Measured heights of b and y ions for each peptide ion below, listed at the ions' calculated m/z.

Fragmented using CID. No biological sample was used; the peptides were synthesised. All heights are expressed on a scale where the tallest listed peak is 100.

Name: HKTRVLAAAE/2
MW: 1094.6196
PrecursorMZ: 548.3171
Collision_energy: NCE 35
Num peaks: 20
219.098 6 y2
266.161 8 b2
290.135 3 y3
361.172 2 y4
367.209 1 b3
368.235 5 b6++
403.753 16 b7++
439.272 39 b8++
474.256 3 y5
474.791 100 b9++
479.788 15 y9++
523.310 2 b4
622.378 3 b5
729.425 4 y7
735.462 13 b6
806.500 9 b7
830.473 39 y8
877.537 10 b8
948.574 5 b9
958.568 9 y9

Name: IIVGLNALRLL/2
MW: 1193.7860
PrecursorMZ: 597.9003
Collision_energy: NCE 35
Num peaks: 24
227.175 20 b2
245.186 18 y2
326.244 9 b3
383.265 13 b4
401.287 37 y3
406.771 3 y7++
435.282 2 y8++
475.811 100 b9++
484.816 81 y9++
496.349 24 b5
514.371 31 y4
532.353 74 b10++
541.358 12 y10++
585.408 32 y5
610.392 6 b6
681.429 16 b7
699.451 46 y6
794.513 17 b8
812.535 11 y7
869.557 48 y8
950.615 53 b9
968.625 59 y9
1063.699 9 b10
1081.709 2 y10

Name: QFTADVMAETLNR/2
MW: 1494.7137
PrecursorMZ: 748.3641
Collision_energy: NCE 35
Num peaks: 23
276.134 4 b2
289.162 11 y2
377.182 3 b3
402.246 11 y3
448.219 2 b4
503.294 45 y4
563.246 5 b5
610.801 2 y11++
632.336 39 y5
662.314 10 b6
684.335 2 y12++
703.373 62 y6
793.355 8 b7
834.414 100 y7
864.392 7 b8
933.482 34 y8
993.435 10 b9
1048.509 26 y9
1094.482 3 b10
1119.546 13 y10
1207.566 3 b11
1220.594 26 y11
1321.609 2 b12

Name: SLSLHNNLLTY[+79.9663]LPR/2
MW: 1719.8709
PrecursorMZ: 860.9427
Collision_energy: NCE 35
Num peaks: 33
272.172 12 y2
288.155 1 b3
385.256 7 y3
401.239 2 b4
440.238 1 b8++
496.780 1 b9++
538.298 13 b5
547.304 3 b10++
592.297 4 y9++
628.285 17 y4
652.341 24 b6
660.827 45 y10++
668.818 3 b11++
717.369 29 y11++
725.361 4 b12++
729.333 42 y5
760.885 43 y12++
766.384 12 b7
773.887 4 b13++
817.427 15 y13++
842.417 100 y6
879.468 12 b8
955.501 16 y7
992.552 21 b9
1069.544 31 y8
1093.600 7 b10
1183.587 48 y9
1320.646 13 y10
1336.630 8 b11
1433.730 2 y11
1449.714 23 b12
1520.762 1 y12
1546.766 4 b13

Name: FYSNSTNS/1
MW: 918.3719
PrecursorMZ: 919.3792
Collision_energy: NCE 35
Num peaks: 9
311.139 17 b2
408.173 7 y4
512.214 47 b4
522.215 24 y5
599.246 53 b5
609.247 92 y6
700.294 58 b6
772.311 2 y7
814.337 100 b7

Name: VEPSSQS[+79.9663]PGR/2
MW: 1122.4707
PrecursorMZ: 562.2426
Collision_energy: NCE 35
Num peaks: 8
229.118 6 b2
329.193 2 y3
399.661 12 y7++
448.187 100 y8++
496.192 2 y4
512.708 2 y9++
711.282 1 y6
895.367 18 y8

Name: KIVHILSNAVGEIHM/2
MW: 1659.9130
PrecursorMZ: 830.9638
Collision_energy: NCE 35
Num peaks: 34
287.117 19 y2
341.255 5 b3
378.689 2 y7++
400.201 8 y3
478.314 7 b4
479.227 2 y9++
488.801 1 b9++
529.244 5 y4
535.769 2 y10++
538.335 5 b10++
586.265 24 y5
591.398 30 b5
592.311 10 y11++
631.367 8 b12++
660.840 10 y12++
685.334 15 y6
687.909 7 b13++
704.482 19 b6
710.374 17 y13++
756.371 100 y7
766.916 14 y14++
791.514 12 b7
870.414 14 y8
905.557 7 b8
957.446 27 y9
976.594 11 b9
1070.530 44 y10
1075.662 24 b10
1132.684 6 b11
1183.614 16 y11
1261.726 16 b12
1320.673 15 y12
1374.810 33 b13
1419.741 3 y13

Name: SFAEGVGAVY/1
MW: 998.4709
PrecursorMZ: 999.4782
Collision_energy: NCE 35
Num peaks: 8
508.277 2 y5
565.298 6 y6
591.277 13 b6
648.299 5 b7
694.341 6 y7
719.336 45 b8
765.378 6 y8
818.404 100 b9

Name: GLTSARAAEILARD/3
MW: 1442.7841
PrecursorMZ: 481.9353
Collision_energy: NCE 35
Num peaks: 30
171.113 6 b2
237.637 7 y4++
272.160 6 b3
290.146 8 y2
294.179 15 y5++
329.188 1 b7++
358.701 4 y6++
359.193 3 b4
361.183 68 y3
364.706 10 b8++
394.219 4 y7++
429.227 23 b9++
430.230 14 b5
474.267 38 y4
485.769 6 b10++
507.788 6 y9++
542.311 80 b11++
543.307 23 y10++
577.830 14 b12++
586.331 26 b6
587.351 40 y5
637.347 100 y12++
655.881 59 b13++
657.368 12 b7
693.889 1 y13++
716.394 11 y6
728.405 3 b8
857.448 12 b9
858.468 6 y8
970.532 6 b10

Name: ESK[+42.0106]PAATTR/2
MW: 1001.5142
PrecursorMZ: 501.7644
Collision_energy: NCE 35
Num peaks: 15
175.119 1 y1
242.624 1 b4++
276.167 10 y2
308.674 3 y6++
377.214 50 y3
387.187 11 b3
393.727 11 y7++
437.243 2 y8++
448.251 16 y4
484.240 12 b4
519.289 3 y5
616.341 100 y6
626.314 1 b6
786.447 1 y7
873.479 2 y8

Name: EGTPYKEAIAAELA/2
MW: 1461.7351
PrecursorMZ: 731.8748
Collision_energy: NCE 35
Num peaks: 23
332.182 2 y3
385.172 3 b4
403.219 2 y4
474.256 3 y5
530.769 4 b10++
548.235 2 b5
566.288 6 b11++
587.340 2 y6
588.319 5 y11++
630.809 100 b12++
638.843 19 y12++
658.377 3 y7
667.354 3 y13++
676.330 5 b6
687.351 62 b13++
787.420 2 y8
805.373 3 b7
876.410 3 b8
989.494 11 b9
1060.531 7 b10
1131.568 8 b11
1175.631 1 y11
1260.611 8 b12

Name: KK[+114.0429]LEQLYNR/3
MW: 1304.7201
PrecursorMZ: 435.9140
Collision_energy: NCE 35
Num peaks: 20
175.119 2 y1
226.616 5 y3++
242.666 2 b3++
283.158 10 y4++
289.162 18 y2
307.187 8 b4++
347.188 10 y5++
371.240 57 b2
411.709 23 y6++
427.758 53 b6++
452.225 100 y3
484.324 7 b3
509.290 15 b7++
565.309 49 y4
566.311 14 b8++
589.320 3 y8++
613.367 13 b4
693.368 6 y5
741.425 11 b5
854.509 2 b6

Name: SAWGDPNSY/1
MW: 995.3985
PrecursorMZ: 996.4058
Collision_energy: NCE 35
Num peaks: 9
383.156 1 y3
480.209 100 y4
517.204 8 b5
595.236 9 y5
652.257 13 y6
728.300 17 b7
815.332 60 b8
838.337 87 y7
909.374 1 y8